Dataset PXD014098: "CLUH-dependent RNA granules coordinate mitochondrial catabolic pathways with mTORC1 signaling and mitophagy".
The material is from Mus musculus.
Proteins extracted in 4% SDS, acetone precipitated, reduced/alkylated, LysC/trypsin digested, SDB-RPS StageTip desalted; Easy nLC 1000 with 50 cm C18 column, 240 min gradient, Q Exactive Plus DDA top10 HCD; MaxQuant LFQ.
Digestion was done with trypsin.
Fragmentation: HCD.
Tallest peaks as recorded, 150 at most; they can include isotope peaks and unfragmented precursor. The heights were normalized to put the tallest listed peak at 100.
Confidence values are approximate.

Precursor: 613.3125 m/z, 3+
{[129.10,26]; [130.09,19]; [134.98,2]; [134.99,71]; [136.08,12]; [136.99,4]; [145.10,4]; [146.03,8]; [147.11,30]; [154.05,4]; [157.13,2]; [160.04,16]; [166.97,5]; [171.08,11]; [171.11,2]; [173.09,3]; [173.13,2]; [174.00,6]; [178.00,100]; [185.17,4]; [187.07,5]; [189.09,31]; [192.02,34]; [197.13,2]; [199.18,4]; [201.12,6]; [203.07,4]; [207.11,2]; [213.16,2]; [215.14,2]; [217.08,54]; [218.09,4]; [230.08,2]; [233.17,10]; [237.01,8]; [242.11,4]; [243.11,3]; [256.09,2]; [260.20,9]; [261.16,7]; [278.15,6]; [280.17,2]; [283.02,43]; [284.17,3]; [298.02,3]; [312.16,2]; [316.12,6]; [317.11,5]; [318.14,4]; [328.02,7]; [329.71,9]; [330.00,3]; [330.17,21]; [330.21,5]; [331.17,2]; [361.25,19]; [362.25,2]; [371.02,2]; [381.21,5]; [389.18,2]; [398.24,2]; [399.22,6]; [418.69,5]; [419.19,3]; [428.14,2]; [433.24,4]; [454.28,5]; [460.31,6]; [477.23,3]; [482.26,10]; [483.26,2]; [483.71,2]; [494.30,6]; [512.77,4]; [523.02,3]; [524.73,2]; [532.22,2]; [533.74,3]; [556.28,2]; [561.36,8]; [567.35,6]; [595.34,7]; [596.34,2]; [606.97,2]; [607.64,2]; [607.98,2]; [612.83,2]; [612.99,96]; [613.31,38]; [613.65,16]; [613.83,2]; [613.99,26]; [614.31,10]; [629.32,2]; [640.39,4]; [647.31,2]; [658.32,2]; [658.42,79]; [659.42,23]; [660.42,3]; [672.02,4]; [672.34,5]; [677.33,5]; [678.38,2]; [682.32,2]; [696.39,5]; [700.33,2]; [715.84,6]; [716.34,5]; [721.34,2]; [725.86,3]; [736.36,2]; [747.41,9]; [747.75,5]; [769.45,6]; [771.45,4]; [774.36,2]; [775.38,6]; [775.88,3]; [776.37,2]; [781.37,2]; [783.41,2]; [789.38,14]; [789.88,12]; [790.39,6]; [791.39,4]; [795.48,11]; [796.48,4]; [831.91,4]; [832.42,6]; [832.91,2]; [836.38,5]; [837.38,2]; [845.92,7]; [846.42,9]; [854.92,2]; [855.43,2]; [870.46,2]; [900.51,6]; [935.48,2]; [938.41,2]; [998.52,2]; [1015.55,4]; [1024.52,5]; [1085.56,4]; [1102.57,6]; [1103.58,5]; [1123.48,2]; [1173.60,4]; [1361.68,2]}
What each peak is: 147.11: y1, 260.20: y2, 361.25: y3, 460.31: y4, 561.36: y5, 658.42: y6, 329.71: y6^2, 900.51: y8, 1015.55: y9, 1102.57: y10, 1173.60: y11, 1361.68: y13, 217.08: b2, 330.17: b3, 477.23: b4, 736.36: b7, 938.41: b9, 129.10: y1-H2O, 130.09: y1-NH3, 769.45: y7-NH3, 998.52: y9-NH3, 1085.56: y10-NH3, 629.32: y12-NH3^2, 312.16: b3-H2O, 647.31: b6-H2O, 189.09: a2, 607.64: prec-NH3^3, 613.31: prec^3, 317.11: internal SDN, 399.22: internal PTVT, 218.09: b2+i, 330.21: y6^2+i, 331.17: b3+i, 362.25: y3+i, 607.98: prec-NH3^3+i, 613.65: prec^3+i, 659.42: y6+i, 660.42: y6+2i, 1103.58: y10+i
Ranking:
- SQ(deam)IFSTASDNQPTVTIK (98%)
Elemental formula: C79H128N20O30
Calculated mass: 1836.9105 Da
Error: +2.8 ppm
Share of listed intensity explained: 36%
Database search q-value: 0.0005
Measured neutral mass: 1836.916 Da